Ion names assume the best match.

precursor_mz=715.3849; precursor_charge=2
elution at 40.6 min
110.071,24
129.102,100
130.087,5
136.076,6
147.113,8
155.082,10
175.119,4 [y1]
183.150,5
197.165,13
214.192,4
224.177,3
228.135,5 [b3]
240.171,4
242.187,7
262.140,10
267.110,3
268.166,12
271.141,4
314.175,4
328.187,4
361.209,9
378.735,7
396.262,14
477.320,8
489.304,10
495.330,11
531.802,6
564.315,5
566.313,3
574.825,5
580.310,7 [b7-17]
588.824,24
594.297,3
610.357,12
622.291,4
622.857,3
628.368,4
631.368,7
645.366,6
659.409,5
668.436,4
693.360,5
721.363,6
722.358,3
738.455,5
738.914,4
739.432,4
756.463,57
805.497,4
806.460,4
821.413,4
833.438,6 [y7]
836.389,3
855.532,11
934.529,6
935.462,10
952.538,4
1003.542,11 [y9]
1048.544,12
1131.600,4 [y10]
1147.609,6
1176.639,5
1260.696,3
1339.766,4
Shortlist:
1) GLGAQGIELSETVR - 0.90
Modified residues: none
Elemental formula: C60H104N18O22
Theoretical neutral mass: 1428.7573 Da
Precursor error: -1.4 ppm
Bonds covered: 5 of 13
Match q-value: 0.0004
Order not fixed by the main ion series: G1-G3, G6-I7, E8-V13
Probable co-eluting peptide: KIVDVLHEQNIVPGIKVDK/3 at m/z 715.42, with 147.113 [y1], 242.187 [b2], 262.140 [y2], 361.209 [y3], 489.304 [y4], 659.409 [y6], 668.436 [b6], 756.463 [y7], 805.497 [b7], 855.532 [y8], 1176.639 [b10], 1339.766 [y12]

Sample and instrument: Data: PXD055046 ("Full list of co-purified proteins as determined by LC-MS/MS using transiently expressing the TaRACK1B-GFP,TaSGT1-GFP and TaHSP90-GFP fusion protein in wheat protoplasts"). Sample from Triticum aestivum. Sample conditions: material: protoplasts; genotype: transient expression of TaSGT1-GFP; treatment: bait TaSGT1-GFP; time: 16 h after transfection; extract: immunoprecipitation eluate. For digestion, trypsin was used. Tandem mass spectra were obtained by HCD.